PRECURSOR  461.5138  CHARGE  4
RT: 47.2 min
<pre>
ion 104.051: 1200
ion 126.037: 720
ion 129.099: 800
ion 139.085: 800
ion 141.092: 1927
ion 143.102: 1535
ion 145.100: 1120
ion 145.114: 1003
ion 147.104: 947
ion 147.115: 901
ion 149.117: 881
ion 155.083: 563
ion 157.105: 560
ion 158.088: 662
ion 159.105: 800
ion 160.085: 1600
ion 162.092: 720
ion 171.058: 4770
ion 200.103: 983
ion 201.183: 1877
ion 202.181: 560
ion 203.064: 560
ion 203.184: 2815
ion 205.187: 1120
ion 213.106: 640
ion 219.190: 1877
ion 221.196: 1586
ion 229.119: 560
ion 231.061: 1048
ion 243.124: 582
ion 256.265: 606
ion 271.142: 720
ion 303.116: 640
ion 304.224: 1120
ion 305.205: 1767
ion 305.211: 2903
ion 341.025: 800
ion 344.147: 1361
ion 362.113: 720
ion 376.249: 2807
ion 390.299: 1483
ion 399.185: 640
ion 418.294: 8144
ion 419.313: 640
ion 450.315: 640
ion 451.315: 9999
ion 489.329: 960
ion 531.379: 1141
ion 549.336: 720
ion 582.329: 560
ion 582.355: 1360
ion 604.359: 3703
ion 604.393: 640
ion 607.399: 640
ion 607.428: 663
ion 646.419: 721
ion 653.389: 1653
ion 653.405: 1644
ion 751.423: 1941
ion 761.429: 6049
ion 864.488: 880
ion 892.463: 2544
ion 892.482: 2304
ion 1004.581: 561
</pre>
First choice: [+304.2054]-LIDDMVAQAMK[+304.2054]
Assignment confidence: very strong
Elemental formula: C66[13C]14H139N19[15N]2O23S2; Explained intensity: 36%; Backbone bonds with an ion: 7 of 10; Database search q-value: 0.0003; Protein's organism: Mus musculus; Residues the ladder does not order: V6-Q8
Fragment matches:
| m/z | ion |
|---|---|
| 451.315 | y1 +K[+304.2054] |
| 582.355 | y2 +M |
| 653.389 | y3 +A |
| 418.294 | b1 +[+304.2054]-L |
| 531.379 | b2 +I |
| 761.429 | b4 +DD |
| 892.482 | b5 +M |
| 390.299 | a1 |
| 104.051 | imm(M) |
| 305.211 | whole tag |

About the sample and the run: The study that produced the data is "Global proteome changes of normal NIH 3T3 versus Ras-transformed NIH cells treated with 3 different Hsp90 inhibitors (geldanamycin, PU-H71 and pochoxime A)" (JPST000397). Species sampled: Mus musculus. Sample details: material: cultured fibroblast cells; time: 24 h treatment; medium: DMEM with 10% fetal bovine serum; mixed in run: normal NIH-3T3 and Ras-transformed NIH-3T3 cells treated with vehicle (DMSO), geldanamycin, PU-H71 or pochoxime A. The digestion used trypsin. Source instrument: TripleTOF 5600.